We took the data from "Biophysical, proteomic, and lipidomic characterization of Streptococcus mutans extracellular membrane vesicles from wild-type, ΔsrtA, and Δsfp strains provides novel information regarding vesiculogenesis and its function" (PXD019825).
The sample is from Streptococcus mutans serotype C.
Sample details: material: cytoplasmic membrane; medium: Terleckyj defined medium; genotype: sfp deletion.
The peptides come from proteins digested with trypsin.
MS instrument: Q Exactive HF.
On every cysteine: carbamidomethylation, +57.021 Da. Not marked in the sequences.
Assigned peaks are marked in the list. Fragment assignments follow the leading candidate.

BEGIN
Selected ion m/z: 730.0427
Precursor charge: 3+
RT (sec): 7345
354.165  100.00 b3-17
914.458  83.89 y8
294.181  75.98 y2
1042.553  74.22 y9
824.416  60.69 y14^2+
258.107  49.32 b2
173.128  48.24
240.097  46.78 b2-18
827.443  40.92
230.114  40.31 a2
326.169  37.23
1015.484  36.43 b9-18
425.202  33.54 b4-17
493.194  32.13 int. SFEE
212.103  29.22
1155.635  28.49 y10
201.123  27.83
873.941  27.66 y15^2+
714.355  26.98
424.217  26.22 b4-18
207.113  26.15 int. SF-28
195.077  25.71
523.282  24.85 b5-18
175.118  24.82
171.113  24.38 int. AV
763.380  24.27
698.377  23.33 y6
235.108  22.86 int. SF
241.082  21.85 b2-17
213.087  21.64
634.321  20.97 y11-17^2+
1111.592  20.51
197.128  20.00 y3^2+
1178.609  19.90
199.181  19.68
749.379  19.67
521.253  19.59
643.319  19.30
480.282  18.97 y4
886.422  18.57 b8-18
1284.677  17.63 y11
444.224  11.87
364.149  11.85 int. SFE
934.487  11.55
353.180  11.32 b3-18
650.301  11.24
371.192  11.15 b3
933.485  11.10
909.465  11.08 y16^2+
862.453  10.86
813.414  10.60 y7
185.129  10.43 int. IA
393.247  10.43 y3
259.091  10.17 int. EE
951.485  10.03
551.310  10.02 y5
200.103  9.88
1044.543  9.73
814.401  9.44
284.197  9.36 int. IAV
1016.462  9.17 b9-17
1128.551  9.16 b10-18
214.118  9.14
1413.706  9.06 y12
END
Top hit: QEIAVSFEEIKTDFASVFK, very high, 99%
Precursor mass error: -1.7 ppm
Backbone bonds with an ion: 15 of 18
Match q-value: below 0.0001
From protein: Histidine--tRNA ligase (hisS, Q8CWW2)
Protein positions: 404-422
Protein's organism: Streptococcus mutans
Further peaks fit a co-eluting peptide: VNFTVPTGNFGNILAAYYAR, charge 3, m/z 730.05; its peaks: 175.118 [y1]; 214.118 [b2]; 643.319 [y5]; 714.355 [y6]; 827.443 [y7]; 1111.592 [y10]